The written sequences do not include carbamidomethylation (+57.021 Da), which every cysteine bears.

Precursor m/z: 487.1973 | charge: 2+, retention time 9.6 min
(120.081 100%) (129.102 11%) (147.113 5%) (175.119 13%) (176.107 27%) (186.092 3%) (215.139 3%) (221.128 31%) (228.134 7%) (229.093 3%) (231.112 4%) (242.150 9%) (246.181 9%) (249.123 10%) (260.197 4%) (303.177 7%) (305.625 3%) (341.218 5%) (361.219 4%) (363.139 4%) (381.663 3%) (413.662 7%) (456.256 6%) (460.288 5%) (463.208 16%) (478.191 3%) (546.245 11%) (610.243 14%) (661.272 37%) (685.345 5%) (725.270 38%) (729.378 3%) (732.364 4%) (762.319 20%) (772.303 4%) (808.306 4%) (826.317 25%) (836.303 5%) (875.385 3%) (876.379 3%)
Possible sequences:
1. FTDM(ox)CGAR: 0.99
Elemental formula: C38H60N12O14S2; Calculated mass: 972.3793 Da; Mass error: +0.7 ppm; Explained intensity: 74%; Bonds covered: 6 of 7; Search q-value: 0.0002; Source protein: Phosphoribosylformylglycinamidine synthase subunit PurL (purL, A0AA37C0A4); Species: Streptomyces albidoflavus; Residues the ladder does not order: G6-A7
Assignments: 120.081 is Imm-F, 175.119 is y1, 221.128 is a2, 231.112 is b2-H2O, 249.123 is b2, 303.177 is y3, 305.625 is y5++, 363.139 is y6++, 381.663 is y7-CH4SO++, 413.662 is y7++, 463.208 is y4, 478.191 is precursor-H2O++, 546.245 is y5-CH4SO, 610.243 is y5, 661.272 is y6-CH4SO, 725.270 is y6, 762.319 is y7-CH4SO, 808.306 is y7-H2O, 826.317 is y7

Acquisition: The proteins underwent trypsin digestion. Measured on Orbitrap Exploris 480 (HCD).